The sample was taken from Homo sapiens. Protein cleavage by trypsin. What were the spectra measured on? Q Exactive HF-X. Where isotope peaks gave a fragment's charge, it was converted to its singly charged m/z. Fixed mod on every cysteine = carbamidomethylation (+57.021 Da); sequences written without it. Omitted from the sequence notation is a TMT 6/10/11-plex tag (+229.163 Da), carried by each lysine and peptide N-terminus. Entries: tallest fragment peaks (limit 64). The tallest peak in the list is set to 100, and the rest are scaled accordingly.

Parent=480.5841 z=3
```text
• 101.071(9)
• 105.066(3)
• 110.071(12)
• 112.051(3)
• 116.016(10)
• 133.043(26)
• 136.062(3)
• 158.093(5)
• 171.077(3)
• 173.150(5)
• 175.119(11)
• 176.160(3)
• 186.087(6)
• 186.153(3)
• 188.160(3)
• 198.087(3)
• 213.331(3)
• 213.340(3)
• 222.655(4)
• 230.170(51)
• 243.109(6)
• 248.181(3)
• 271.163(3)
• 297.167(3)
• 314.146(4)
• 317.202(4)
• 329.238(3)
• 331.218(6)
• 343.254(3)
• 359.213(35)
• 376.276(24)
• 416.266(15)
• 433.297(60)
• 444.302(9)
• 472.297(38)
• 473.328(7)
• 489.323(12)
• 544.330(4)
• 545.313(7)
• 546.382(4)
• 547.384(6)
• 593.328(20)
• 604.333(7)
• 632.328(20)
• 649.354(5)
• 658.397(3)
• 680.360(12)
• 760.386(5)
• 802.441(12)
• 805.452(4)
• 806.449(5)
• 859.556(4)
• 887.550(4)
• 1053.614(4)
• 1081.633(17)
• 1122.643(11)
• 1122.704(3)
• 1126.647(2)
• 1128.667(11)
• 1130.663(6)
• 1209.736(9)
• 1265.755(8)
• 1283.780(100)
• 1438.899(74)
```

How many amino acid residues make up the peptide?
8 residues.

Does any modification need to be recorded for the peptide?
No, none to report.

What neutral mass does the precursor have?
Mass (neutral) 1438.730 Da, computed as (m/z − 1.00728) × 3.

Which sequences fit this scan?
1. EICQSCGK (almost certain, 99%)

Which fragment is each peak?
101.071 = Imm-Q, 133.043 = Imm-C(cam), 230.170 = tag ion, 297.167 = y3(2+), 331.218 = a1, 359.213 = b1, 376.276 = y1, 416.266 = y2-17, 433.297 = y2, 444.302 = a2, 472.297 = b2, 593.328 = y3, 604.333 = a3, 632.328 = b3, 680.360 = y4, 760.386 = b4

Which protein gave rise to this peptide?
Collagen alpha-5(VI) chain (COL6A5, A8TX70), residues 1181 to 1188.

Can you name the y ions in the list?
y1, y2, y3 and y4.